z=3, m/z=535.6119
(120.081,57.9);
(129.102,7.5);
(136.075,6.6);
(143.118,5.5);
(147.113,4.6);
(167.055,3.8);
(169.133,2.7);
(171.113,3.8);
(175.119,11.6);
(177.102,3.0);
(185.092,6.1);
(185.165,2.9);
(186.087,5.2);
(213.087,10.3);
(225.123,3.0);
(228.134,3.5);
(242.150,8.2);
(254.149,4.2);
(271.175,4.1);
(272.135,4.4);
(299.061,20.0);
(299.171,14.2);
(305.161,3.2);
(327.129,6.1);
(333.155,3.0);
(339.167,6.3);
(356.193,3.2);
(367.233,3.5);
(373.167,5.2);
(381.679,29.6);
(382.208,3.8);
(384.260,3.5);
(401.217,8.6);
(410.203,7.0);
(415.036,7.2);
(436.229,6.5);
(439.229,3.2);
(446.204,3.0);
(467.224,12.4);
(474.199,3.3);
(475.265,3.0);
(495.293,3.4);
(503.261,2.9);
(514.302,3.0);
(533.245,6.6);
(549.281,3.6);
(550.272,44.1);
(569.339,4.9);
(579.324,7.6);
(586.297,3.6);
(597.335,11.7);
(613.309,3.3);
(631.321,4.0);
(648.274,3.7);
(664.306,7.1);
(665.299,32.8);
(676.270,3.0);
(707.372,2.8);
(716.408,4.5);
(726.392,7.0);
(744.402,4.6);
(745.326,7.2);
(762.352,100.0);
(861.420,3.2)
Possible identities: {"IQGIGAGFVPDNFNR": "near certain, 99%"}
Formula: C72H109N21O21
Calculated monoisotopic mass: 1603.8107 Da
Mass error: +2.0 ppm
Bonds covered: 9 of 14
Organism: Acetivibrio thermocellus
Fragment ions: y1 at 175.119, y3 at 436.229, y4 at 550.272, y5 at 665.299, y5^2+ at 333.155, y6 at 762.352, y6^2+ at 381.679, y7 at 861.420, b2 at 242.150, b3 at 299.171, b7 at 597.335, b8 at 744.402, y2-NH3 at 272.135, y4-NH3 at 533.245, y5-NH3 at 648.274, y6-NH3 at 745.326, y6-NH3^2+ at 373.167, b2-NH3 at 225.123, b7-H2O at 579.324, b8-H2O at 726.392, a3 at 271.175, a7 at 569.339, a8 at 716.408, int GI-CO at 143.118, int GI at 171.113, int PD-CO at 185.092, int QG at 186.087, int PD at 213.087, int GIG at 228.134, int PDN at 327.129, int QGIG at 356.193, int GFVP at 401.217, int PDNF at 474.199, F immonium at 120.081

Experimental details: Conditions of this sample: organism: SEM1b microbial consortium (Ruminiclostridium thermocellum, Coprothermobacter proteolyticus, Methanothermobacter thermautotrophicus and others); material: cells from culture; medium: spruce cellulose medium; time: 13 h. The digest was prepared with trypsin. The instrument was Q Exactive, and the fragmentation method was HCD.